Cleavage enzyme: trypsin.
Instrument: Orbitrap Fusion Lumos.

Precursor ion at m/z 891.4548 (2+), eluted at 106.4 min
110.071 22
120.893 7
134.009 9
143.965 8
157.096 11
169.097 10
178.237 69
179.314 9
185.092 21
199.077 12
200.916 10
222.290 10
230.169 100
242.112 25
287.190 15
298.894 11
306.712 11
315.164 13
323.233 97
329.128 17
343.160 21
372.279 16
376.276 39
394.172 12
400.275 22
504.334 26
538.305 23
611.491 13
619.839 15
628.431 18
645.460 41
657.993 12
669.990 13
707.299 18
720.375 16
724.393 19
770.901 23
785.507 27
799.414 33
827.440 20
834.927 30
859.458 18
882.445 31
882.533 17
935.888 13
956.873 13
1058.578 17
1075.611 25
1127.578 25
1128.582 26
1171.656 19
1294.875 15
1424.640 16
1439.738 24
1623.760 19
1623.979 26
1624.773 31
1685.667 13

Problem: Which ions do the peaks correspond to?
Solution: a2 at 157.096; b2 at 185.092; intact tag at 230.169; b3 at 242.112; a4 at 315.164; b4 at 343.160; y1 at 376.276; y6^2 at 538.305; y7^2 at 619.839; y3-NH3 at 628.431; y3 at 645.460; b7 at 707.299; y9^2 at 720.375; y10^2 at 770.901; y11^2 at 799.414; y12^2 at 834.927; p-H2O^2 at 882.445; y6-NH3 at 1058.578; y6 at 1075.611; y9 at 1439.738

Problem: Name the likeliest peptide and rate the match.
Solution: (+42.01)-AAGTSNYWEDLRK(+229.16) [very strong, 99%]

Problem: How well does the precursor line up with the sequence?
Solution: Error in ppm: +0.2 (calculated m/z 891.4546).